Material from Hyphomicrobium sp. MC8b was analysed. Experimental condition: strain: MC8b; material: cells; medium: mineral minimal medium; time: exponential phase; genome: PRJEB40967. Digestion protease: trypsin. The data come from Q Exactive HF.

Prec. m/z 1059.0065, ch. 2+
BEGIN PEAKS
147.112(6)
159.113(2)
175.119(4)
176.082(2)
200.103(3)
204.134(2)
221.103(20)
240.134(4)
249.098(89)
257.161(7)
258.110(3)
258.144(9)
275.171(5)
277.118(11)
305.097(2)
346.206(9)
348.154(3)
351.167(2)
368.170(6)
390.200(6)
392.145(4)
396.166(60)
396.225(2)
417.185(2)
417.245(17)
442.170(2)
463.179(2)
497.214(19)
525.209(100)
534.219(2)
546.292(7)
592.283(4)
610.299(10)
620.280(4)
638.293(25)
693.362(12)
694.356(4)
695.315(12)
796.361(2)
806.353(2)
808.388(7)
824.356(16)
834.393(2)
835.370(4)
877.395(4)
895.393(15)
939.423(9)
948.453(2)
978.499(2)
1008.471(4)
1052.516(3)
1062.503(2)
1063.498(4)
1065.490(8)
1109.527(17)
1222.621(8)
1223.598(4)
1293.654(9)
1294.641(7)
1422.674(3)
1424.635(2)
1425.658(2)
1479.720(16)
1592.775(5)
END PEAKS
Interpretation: [-17.0265]-QHFEIGEALGLMDFEAAQK
Assignment confidence: 99%
Alternatives: none close
Formula: C95H141N23O30S
Theoretical neutral mass: 2115.9935 Da
Precursor mass error: +2.3 ppm
Backbone bonds with an ion: 17 of 18
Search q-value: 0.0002
Precursor neutral mass: 2115.998 Da
Fragment assignments: 147.11 (y1); 200.10 (internal-AQ); 221.10 (a2); 249.10 (b2); 257.16 (y2-H2O); 258.11 (internal-GEA); 258.14 (y2-NH3); 275.17 (y2); 277.12 (internal-FE); 346.21 (y3); 348.15 (internal-FEA); 368.17 (a3); 390.20 (internal-FEI); 392.15 (internal-DFE); 396.17 (b3); 417.25 (y4); 463.18 (internal-DFEA); 497.21 (a4); 525.21 (b4); 546.29 (y5); 610.30 (a5); 620.28 (b5-H2O); 638.29 (b5); 693.36 (y6); 695.32 (b6); 796.36 (a7); 806.35 (b7-H2O); 808.39 (y7); 824.36 (b7); 877.40 (b8-H2O); 895.39 (b8); 939.42 (y8); 1008.47 (b9); 1052.52 (y9); 1065.49 (b10); 1109.53 (y10); 1222.62 (y11); 1293.65 (y12); 1422.67 (y13); 1424.64 (b13); 1479.72 (y14); 1592.78 (y15)